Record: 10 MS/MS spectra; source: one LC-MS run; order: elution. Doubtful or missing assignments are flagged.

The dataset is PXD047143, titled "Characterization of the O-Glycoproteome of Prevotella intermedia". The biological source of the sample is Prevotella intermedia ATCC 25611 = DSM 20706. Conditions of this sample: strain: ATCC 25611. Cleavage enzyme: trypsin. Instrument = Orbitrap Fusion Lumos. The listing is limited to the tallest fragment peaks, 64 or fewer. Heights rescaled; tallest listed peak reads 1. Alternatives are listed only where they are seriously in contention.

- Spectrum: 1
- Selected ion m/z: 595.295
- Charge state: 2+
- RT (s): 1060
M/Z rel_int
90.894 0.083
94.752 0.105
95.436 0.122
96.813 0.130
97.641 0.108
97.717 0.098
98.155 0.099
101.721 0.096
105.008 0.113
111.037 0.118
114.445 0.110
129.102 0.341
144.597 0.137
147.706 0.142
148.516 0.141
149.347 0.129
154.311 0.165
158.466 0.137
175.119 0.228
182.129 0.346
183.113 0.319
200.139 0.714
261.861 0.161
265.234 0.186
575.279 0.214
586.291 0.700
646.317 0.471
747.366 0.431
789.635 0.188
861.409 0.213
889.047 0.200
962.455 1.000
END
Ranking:
1. QVTNTAEQE(me)R, probability 45%
2. QVTNTAE(me)QER, probability 45%
These differ only in where the modification sits.
Assignments (first sequence): y1 = 175.119; a2 = 200.139; y4 = 575.279; precursor-H2O(2+) = 586.291; y5 = 646.317; y6 = 747.366; y7 = 861.409; y8 = 962.455

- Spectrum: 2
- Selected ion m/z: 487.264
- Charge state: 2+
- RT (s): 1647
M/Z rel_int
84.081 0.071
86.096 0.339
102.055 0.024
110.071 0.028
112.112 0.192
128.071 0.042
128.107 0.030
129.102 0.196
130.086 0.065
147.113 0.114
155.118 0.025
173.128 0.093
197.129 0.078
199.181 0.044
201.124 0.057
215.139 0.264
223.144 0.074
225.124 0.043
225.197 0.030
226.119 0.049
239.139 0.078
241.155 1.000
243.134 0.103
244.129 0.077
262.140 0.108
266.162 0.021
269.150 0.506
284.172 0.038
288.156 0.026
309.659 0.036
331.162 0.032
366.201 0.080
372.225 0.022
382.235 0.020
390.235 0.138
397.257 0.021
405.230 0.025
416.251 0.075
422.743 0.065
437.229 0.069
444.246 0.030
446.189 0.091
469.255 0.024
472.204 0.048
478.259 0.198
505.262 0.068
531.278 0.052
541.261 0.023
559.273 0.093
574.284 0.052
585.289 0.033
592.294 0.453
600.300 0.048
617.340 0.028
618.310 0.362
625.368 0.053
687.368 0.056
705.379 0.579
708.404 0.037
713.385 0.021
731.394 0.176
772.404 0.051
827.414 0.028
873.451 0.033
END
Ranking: not identified

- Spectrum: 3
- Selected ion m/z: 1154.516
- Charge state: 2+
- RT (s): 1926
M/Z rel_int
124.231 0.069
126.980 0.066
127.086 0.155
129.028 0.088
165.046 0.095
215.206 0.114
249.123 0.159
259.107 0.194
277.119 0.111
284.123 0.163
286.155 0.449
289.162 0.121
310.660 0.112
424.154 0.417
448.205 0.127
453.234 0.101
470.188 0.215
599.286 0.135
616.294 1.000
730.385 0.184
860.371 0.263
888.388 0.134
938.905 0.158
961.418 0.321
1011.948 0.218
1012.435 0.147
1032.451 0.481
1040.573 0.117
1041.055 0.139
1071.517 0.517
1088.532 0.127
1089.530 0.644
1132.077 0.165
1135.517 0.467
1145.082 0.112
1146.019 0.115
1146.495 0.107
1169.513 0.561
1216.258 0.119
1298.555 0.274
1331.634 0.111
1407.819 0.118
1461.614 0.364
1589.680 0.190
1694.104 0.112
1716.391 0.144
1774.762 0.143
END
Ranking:
1. VWFTGQQYEHATTMNQD(-h2o)NR, probability 65%
2. VWFTGQQYEHATT(-h2o)MNQDNR, probability 20%
These differ only in where the modification sits.
Assignments (first sequence): b2 = 286.155; y2 = 289.162; y7 = 860.371; y8 = 961.418; y17(2+) = 1011.948; y9 = 1032.451; y10 = 1169.513; y11 = 1298.555; y12 = 1461.614; y13 = 1589.680; y15 = 1774.762

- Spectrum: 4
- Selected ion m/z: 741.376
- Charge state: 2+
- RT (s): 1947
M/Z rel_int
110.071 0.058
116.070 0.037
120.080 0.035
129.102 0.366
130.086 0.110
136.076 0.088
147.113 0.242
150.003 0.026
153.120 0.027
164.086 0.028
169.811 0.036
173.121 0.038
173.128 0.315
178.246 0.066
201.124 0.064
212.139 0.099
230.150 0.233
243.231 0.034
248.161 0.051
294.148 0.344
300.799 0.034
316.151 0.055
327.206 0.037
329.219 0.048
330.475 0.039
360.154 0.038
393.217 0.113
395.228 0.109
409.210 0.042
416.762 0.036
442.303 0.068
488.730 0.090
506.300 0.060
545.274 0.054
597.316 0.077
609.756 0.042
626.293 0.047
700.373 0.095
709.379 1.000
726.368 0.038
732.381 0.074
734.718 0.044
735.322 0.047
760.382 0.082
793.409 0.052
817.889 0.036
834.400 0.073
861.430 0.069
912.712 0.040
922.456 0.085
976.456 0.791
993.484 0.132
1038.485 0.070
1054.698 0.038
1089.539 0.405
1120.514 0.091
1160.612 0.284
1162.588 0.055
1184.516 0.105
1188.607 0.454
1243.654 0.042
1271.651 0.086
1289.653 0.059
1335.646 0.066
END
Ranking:
1. (ac)-RPGLMYTDLVM(ox)K, probability 35%
Assignments: y1-H2O = 129.102; y1-NH3 = 130.086; imm. Y = 136.076; y1 = 147.113; y2-CH4SO = 230.150; y2 = 294.148; y3-CH4SO = 329.219; y3 = 393.217; y4-CH4SO = 442.303; b8(2+) = 488.730; y4 = 506.300; b9(2+) = 545.274; b5 = 597.316; precursor-CH4SO(2+) = 709.379; a6 = 732.381; b6 = 760.382; b7 = 861.430; b8 = 976.456; b9 = 1089.539; a10 = 1160.612; b10 = 1188.607; b11-CH4SO = 1271.651; b11 = 1335.646

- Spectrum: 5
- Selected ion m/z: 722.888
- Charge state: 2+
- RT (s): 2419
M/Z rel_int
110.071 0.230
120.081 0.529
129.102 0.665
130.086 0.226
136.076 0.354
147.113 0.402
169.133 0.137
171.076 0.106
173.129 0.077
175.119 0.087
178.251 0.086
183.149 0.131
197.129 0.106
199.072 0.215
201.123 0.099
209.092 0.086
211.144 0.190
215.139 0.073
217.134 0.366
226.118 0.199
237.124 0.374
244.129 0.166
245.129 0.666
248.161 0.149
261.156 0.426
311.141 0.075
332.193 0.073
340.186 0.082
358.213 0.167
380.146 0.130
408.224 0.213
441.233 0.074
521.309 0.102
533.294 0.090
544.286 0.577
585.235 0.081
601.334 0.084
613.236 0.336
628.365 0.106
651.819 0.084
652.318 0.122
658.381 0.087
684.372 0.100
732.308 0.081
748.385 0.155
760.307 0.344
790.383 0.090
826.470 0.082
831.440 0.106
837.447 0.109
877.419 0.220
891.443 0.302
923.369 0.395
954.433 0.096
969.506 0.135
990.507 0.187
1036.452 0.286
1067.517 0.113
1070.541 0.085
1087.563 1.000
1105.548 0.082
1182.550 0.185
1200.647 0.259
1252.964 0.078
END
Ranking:
1. FPLPVE(me)TNGEVTK, probability 90%
Assignments: imm. F = 120.081; y1-H2O = 129.102; y1-NH3 = 130.086; y1 = 147.113; int(PV-CO) = 169.133; int(VT-CO) = 173.129; int(PL-CO) = 183.149; int(PV) = 197.129; int(VT) = 201.123; int(PL) = 211.144; a2 = 217.134; b2 = 245.129; y2 = 248.161; int(PVE(me)) = 340.186; b3 = 358.213; int(PVE(me)T) = 441.233; y5 = 533.294; y10(2+) = 544.286; y7 = 748.385; y8 = 891.443; b9 = 969.506; y9 = 990.507; y10-NH3 = 1070.541; y10 = 1087.563; y11 = 1200.647

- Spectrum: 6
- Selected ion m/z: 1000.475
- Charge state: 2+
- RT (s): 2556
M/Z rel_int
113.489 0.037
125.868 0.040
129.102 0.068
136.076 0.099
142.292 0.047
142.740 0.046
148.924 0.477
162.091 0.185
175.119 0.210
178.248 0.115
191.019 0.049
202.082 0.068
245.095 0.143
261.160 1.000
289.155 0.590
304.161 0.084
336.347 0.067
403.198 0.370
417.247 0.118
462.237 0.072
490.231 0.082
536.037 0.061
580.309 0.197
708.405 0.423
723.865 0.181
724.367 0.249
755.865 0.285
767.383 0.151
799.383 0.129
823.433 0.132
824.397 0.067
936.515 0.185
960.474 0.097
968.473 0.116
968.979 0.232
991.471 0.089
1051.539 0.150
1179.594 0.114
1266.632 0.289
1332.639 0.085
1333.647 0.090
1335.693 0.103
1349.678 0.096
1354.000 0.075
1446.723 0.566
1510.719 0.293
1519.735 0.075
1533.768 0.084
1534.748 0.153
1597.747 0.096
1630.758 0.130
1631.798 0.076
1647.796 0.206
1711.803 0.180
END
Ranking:
1. (+26)-YVNSPM(ox)SQDIDKYIER, probability 85%
Assignments: imm. Y = 136.076; a1 = 162.091; y1 = 175.119; int(NS) = 202.082; int(PM(ox)) = 245.095; a2 = 261.160; b2 = 289.155; y2 = 304.161; b3 = 403.198; y3 = 417.247; a4 = 462.237; b4 = 490.231; y4 = 580.309; y5 = 708.405; y12-CH4SO(2+) = 723.865; y12-CH4SO(2+) isotope = 724.367; y12(2+) = 755.865; y13-CH4SO(2+) = 767.383; y13(2+) = 799.383; y6 = 823.433; y7 = 936.515; precursor-CH4SO(2+) = 968.473; precursor-CH4SO(2+) isotope = 968.979; precursor-H2O(2+) = 991.471; y8 = 1051.539; y9 = 1179.594; y10 = 1266.632; y11-CH4SO = 1349.678; y12-CH4SO = 1446.723; y12 = 1510.719; y13 = 1597.747; y14-CH4SO = 1647.796; y14 = 1711.803

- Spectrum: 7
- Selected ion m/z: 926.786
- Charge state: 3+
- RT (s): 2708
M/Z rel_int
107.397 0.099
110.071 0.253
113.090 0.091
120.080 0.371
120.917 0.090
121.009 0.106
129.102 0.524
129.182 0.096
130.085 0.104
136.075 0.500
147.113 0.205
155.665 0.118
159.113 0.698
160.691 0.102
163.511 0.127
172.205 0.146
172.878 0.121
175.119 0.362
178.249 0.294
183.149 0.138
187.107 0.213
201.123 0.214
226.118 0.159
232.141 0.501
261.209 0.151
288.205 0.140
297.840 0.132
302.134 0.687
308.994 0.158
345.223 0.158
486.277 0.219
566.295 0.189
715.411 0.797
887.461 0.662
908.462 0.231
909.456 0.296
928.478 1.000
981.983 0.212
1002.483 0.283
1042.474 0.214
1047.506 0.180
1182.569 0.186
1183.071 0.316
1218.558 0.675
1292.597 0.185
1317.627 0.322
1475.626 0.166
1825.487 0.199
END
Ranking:
1. SVDLGTNEGVFVDKVSEDGN(deam)GAEIGLR, probability 90%
Assignments: imm. F = 120.080; a2 = 159.113; y1 = 175.119; b2 = 187.107; y2 = 288.205; b3 = 302.134; y3 = 345.223; y7 = 715.411; y9 = 887.461; y19(2+) = 981.983; y10 = 1002.483; y23(2+) = 1182.569; y23(2+) isotope = 1183.071; y12 = 1218.558; y13 = 1317.627

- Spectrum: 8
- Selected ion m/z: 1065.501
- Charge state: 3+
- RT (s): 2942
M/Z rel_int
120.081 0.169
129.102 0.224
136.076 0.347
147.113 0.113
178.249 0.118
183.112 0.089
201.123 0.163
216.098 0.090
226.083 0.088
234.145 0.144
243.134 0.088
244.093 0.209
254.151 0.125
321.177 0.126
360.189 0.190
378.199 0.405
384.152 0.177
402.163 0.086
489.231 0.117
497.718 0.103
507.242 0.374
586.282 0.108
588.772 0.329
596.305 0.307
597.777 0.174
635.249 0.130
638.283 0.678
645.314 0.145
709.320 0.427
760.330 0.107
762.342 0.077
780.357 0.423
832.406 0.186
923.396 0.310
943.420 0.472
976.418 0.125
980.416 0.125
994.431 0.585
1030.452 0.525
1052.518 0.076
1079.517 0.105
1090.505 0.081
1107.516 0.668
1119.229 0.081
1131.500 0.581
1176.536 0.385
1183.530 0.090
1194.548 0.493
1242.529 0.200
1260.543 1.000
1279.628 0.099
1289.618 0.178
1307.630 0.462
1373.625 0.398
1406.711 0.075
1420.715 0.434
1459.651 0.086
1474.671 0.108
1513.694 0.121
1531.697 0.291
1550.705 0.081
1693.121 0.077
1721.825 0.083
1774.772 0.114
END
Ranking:
1. KGSSPEC(pam)YAISLLNEGTIETSYAAMEGSSK, probability 90%
Assignments: y1-H2O = 129.102; imm. Y = 136.076; y1 = 147.113; int(IS-H2O) = 183.112; int(IS) = 201.123; int(NE-CO) = 216.098; int(NE-H2O) = 226.083; y2 = 234.145; int(IE) = 243.134; int(NE) = 244.093; y3 = 321.177; b4 = 360.189; y4 = 378.199; int(NEGT) = 402.163; y5-H2O = 489.231; b9(2+) = 497.718; y5 = 507.242; b6 = 586.282; b11-H2O(2+) = 588.772; b11(2+) = 597.777; int(PEC(pam)YA) = 635.249; y6 = 638.283; b12-H2O(2+) = 645.314; y7 = 709.320; b7 = 760.330; y8-H2O = 762.342; y8 = 780.357; b15(2+) = 832.406; b8 = 923.396; y9 = 943.420; b9-H2O = 976.418; b9 = 994.431; y10 = 1030.452; a10 = 1079.517; b10 = 1107.516; y11 = 1131.500; b11-H2O = 1176.536; b11 = 1194.548; y12-H2O = 1242.529; y12 = 1260.543; b12-H2O = 1289.618; b12 = 1307.630; y13 = 1373.625; b13 = 1420.715; y14 = 1474.671; y15-H2O = 1513.694; y15 = 1531.697; y17 = 1774.772

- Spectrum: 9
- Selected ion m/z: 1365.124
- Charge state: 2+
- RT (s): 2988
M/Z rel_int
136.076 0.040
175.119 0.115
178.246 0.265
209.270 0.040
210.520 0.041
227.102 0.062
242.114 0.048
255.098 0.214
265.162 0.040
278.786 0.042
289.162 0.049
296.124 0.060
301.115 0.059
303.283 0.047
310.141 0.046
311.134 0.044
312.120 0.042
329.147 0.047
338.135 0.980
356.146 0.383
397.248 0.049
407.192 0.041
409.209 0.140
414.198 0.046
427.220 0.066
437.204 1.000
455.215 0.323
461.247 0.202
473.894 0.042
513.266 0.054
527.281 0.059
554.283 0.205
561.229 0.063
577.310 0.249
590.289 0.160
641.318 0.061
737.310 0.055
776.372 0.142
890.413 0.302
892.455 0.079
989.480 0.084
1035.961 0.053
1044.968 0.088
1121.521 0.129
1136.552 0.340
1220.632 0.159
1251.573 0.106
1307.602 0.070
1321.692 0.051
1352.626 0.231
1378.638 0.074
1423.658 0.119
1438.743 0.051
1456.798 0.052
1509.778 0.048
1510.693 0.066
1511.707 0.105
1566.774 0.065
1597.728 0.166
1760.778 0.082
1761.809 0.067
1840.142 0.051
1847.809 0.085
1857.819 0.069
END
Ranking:
1. (ac)-DPTVVSPGSSYSSATDFVNWEATNR, probability 90%
Assignments: imm. Y = 136.076; y1 = 175.119; a2 = 227.102; int(SPG) = 242.114; b2 = 255.098; y2 = 289.162; int(SPGS) = 329.147; b3-H2O = 338.135; b3 = 356.146; int(PTVV) = 397.248; a4 = 427.220; b4-H2O = 437.204; b4 = 455.215; y4 = 461.247; b5 = 554.283; y5 = 590.289; b6 = 641.318; y6 = 776.372; y7 = 890.413; y8 = 989.480; y19-H2O(2+) = 1035.961; y19(2+) = 1044.968; y9 = 1136.552; y10 = 1251.573; y11 = 1352.626; y12 = 1423.658; y13 = 1510.693; y13 isotope = 1511.707; y14 = 1597.728; y15 = 1760.778; y16 = 1847.809

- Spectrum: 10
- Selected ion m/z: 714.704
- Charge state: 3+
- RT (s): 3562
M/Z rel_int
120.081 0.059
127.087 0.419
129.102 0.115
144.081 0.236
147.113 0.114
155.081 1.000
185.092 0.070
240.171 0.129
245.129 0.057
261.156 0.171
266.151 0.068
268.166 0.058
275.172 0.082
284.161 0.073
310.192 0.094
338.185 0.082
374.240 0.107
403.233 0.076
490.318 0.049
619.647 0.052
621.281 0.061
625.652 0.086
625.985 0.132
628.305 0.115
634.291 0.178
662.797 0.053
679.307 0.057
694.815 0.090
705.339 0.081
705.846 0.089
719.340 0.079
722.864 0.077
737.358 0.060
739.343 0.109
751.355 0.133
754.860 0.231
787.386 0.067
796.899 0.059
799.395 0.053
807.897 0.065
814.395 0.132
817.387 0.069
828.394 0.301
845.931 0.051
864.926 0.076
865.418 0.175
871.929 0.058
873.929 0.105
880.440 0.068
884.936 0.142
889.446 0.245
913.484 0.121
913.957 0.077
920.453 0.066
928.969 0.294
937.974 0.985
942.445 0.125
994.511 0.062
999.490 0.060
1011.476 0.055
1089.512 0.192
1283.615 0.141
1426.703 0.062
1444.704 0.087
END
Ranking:
1. GPIPSVFPVGYDGIAFIINK with a calcium ion in place of two protons (+37.947 Da); the site is not settled, probability 40%
Assignments: imm. F = 120.081; a2 = 127.087; y1-H2O = 129.102; y1 = 147.113; b2 = 155.081; int(PS) = 185.092; a3 = 240.171; int(FP) = 245.129; y2 = 261.156; int(PSV-H2O) = 266.151; b3 = 268.166; int(PSV) = 284.161; y3 = 374.240; y17(3+) = 625.652; y17(3+) isotope = 625.985; y13(2+) = 722.864; y14-H2O(2+) = 787.386; y15(2+) = 845.931; y16-H2O(2+) = 880.440; y16(2+) = 889.446; y17-H2O(2+) = 928.969; y17(2+) = 937.974; y18(2+) = 994.511; y9-NH3 = 1011.476; y13-H2O = 1426.703; y13 = 1444.704